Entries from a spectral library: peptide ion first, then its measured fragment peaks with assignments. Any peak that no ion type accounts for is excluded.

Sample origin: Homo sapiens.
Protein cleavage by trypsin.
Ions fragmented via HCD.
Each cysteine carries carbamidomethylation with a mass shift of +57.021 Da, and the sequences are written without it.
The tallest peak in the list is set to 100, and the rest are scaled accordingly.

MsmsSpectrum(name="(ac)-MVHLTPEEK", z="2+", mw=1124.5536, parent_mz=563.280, productMz=[110.072,427.225,147.113,86.097,129.102,410.185,276.155,502.250,130.086,258.146,603.297,716.385,84.081,624.323,102.055,84.045,523.269,853.442,251.150,237.135,850.409,476.759,352.198,227.103,554.279,606.305,223.155,585.289,698.367,382.186,215.139,146.063,174.058,197.128,387.186,418.219], i=[100,77,65,63,61,48,46,45,44,38,36,34,34,30,27,22,22,18,17,16,15,15,15,7,7,6,6,6,5,5,5,5,4,4,4,4], label=["imm(H)","y(7)++","y(1)+","imm(L/I)","y(1)-H2O+","b(3)+","y(2)+","y(4)+","y(1)-NH3+","y(2)-H2O+","y(5)+","y(6)+","imm(K-NH3)","b(5)+","imm(E)","imm(E-H2O)","b(4)+","y(7)+","int HL","int VH","b(7)+","y(8)++","int HLT","int PE","p-H2O++","b(5)-H2O+","int HL-CO","y(5)-H2O+","y(6)-H2O+","a(3)+","int LT","a(1)+","b(1)+","int LT-H2O","y(3)-H2O+","y(7)-H2O++"])
Confidence: 90%

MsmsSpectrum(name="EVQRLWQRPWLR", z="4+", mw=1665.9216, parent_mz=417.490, productMz=[428.253,480.280,437.593,521.293,495.270,159.092,571.338,175.120,608.354,513.301,577.835,419.742,201.124,248.138,339.168,474.279,211.109,285.168,112.088,364.223,838.470,710.416,568.303,288.204,158.093,284.140,554.315,626.364,397.720,584.334,569.322,471.247], i=[100,86,74,66,51,40,39,22,20,20,19,18,14,13,13,11,11,10,8,7,6,5,4,4,4,4,3,3,3,3,3,2], label=["y(6)++","y(10)+++","y(9)+++","y(7)++","b(4)-H2O+","imm(W)","y(4)+","y(1)+","b(5)-H2O+","y(11)+++","y(8)++","y(6)-NH3++","a(2)+","b(4)-H2O++","b(3)-H2O+","y(3)+","b(2)-H2O+","int QR","imm(R-NH3)","y(5)++","y(6)-NH3+","y(5)-NH3+","int WQRP","y(2)+","y(1)-NH3+","int PW","y(4)-NH3+","b(5)+","b(6)-H2O++","int QRLW","y(8)-NH3++","int WQR"])
Confidence: 99%

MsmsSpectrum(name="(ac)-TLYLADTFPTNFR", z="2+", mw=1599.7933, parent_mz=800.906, productMz=[229.155,257.149,136.076,882.448,120.081,1068.513,175.120,634.332,1181.594,997.473,420.213,239.139,781.399,249.160,1344.667,617.305,116.071,277.154,402.201,171.112,158.093,217.082,185.129,199.108,322.187,533.298,313.153,419.204,245.128,157.134,181.097], i=[100,96,66,52,49,39,39,38,31,30,29,25,17,16,15,15,12,12,10,10,9,9,8,8,7,6,6,4,4,4,3], label=["a(2)+","b(2)+","imm(Y)","y(7)+","imm(F)","y(9)+","y(1)+","y(5)+","y(10)+","y(8)+","b(3)+","b(2)-H2O+","y(6)+","int LY-CO","y(11)+","y(5)-NH3+","a(1)+","int LY","b(3)-H2O+","int PT-CO","y(1)-NH3+","int DT","int LA","int PT","y(2)+","b(4)+","int PTN","y(3)-NH3+","int FP","int LA-CO","int PT-H2O"])
Confidence: 99%

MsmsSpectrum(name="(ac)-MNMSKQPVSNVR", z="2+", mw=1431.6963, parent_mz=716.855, productMz=[671.382,288.101,799.441,1014.573,927.536,419.141,762.328,506.173,174.058,630.329,782.414,475.266,216.134,744.316,175.119,391.146,781.426,573.308,1145.607,146.063,218.095,464.273,246.090,507.786,344.191,574.325,333.121,489.151,571.260,391.219,354.212,347.173,226.118], i=[100,43,43,26,22,16,15,13,11,9,8,8,7,7,7,6,5,5,5,5,4,4,4,3,3,3,3,2,1,1,1,1,1], label=["y(6)+","b(2)+","y(7)+","y(9)+","y(8)+","b(3)+","b(6)+","b(4)+","b(1)+","y(11)++","y(7)-NH3+","y(4)+","int SK","b(6)-H2O+","y(1)+","a(3)+","y(7)-H2O+","y(10)++","y(10)+","a(1)+","int NM-CO","y(8)++","int NM","y(9)++","int SKQ","y(5)+","int NMS","b(4)-NH3+","b(10)-H2O++","y(7)-H2O++","int KQP","int MSK","int QP"])
Confidence: 99%